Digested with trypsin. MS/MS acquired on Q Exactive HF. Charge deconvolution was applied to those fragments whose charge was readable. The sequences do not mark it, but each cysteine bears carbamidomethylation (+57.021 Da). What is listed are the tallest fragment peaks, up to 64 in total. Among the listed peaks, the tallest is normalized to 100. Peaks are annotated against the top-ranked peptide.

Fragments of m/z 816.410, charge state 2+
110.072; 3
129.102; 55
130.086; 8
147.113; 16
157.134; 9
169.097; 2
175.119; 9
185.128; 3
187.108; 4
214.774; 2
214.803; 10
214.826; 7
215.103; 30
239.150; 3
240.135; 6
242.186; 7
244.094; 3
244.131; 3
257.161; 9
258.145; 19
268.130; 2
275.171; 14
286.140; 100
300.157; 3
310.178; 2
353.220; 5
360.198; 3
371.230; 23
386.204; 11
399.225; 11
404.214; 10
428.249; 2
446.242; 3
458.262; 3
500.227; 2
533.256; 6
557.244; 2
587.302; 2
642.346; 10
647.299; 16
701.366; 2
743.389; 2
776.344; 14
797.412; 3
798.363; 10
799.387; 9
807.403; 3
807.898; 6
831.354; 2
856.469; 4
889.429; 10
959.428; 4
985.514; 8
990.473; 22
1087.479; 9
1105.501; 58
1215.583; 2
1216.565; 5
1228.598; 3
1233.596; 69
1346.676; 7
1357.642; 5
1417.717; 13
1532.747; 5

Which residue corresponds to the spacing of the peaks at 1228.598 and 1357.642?
The gap is 129.044, which matches glutamate (E), residue mass 129.043.

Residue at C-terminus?
Lysine, K.

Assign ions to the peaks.
m/z 147.113: y1 +K
m/z 275.171: y2 +Q
m/z 404.214: y3 +E
m/z 533.256: y4 +E
m/z 647.299: y5 +N
m/z 776.344: y6 +E
m/z 889.429: y7 +L
m/z 990.473: y8 +T
m/z 1105.501: y9 +D
m/z 1233.596: y10 +K
m/z 1346.676: y11 +I
m/z 1417.717: y12 +A
m/z 1532.747: y13 +D
m/z 215.103: b2 +VD
m/z 286.140: b3 +A
m/z 399.225: b4 +I
m/z 642.346: b6 +KD
m/z 743.389: b7 +T
m/z 856.469: b8 +L
m/z 985.514: b9 +E
m/z 1228.598: b11 +NE
m/z 1357.642: b12 +E
m/z 129.102: y1-18
m/z 130.086: y1-17
m/z 257.161: y2-18
m/z 386.204: y3-18
m/z 1087.479: y9-18
m/z 1215.583: y10-18
m/z 1216.565: y10-17
m/z 268.130: b3-18
m/z 187.108: a2
m/z 258.145: a3
m/z 371.230: a4
m/z 807.403: precursor-18^2
m/z 807.898: precursor-17^2
m/z 157.134: internal AI-28
m/z 185.128: internal AI
m/z 242.186: internal IK
m/z 244.094: internal EN
m/z 244.131: internal KD
m/z 300.157: internal DAI
m/z 428.249: internal DAIK
m/z 458.262: internal IKDT

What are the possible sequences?
VDAIKDTLENEEQK
Chance of being right: 99%
Alternative assignments: none found